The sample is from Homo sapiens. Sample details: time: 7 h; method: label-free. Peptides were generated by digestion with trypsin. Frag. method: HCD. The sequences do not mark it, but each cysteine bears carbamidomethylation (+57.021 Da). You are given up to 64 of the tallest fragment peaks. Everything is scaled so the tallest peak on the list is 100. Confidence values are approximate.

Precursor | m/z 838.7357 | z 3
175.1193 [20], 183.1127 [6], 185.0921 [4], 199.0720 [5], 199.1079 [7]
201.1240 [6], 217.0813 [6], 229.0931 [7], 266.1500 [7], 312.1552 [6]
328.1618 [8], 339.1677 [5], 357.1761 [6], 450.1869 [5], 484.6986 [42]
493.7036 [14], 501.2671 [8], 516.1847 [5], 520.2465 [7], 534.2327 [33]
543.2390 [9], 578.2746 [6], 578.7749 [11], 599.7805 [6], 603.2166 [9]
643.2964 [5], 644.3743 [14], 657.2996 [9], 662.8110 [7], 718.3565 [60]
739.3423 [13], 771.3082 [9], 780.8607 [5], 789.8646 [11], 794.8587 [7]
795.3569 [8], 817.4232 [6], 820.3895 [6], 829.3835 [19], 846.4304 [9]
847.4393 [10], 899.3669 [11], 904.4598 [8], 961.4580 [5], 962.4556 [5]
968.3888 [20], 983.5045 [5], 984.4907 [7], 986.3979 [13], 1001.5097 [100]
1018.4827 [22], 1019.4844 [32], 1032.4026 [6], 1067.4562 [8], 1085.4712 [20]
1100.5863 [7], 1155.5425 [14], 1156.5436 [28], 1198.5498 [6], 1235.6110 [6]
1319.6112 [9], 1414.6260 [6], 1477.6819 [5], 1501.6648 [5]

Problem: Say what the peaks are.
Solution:
520.25,y(5)
718.36,y(7) +PT
817.42,y(8) +V
904.46,y(9) +S
1001.51,y(10) +P
1100.59,y(11) +V
516.18,b(5)
603.22,b(6) +S
771.31,b(8) +PA
899.37,b(9) +Q
986.40,b(10) +S
1085.47,b(11) +V
1198.55,b(12) +L
1414.63,b(14) +SE
201.12,y(2)-NH3
983.50,y(10)-H2O
984.49,y(10)-NH3
968.39,b(10)-H2O
1067.46,b(11)-H2O
185.09,int(SP)
199.07,int(SE-H2O)
199.11,int(PT)
217.08,int(SE)

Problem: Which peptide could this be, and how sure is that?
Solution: PGSNCSPAQSVLSEVPSVPTNGMAK - 99%

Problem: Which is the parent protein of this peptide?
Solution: Ubiquitin-like modifier-activating enzyme 1 (UBA1, P22314), residues 19 to 43.

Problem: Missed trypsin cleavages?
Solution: No.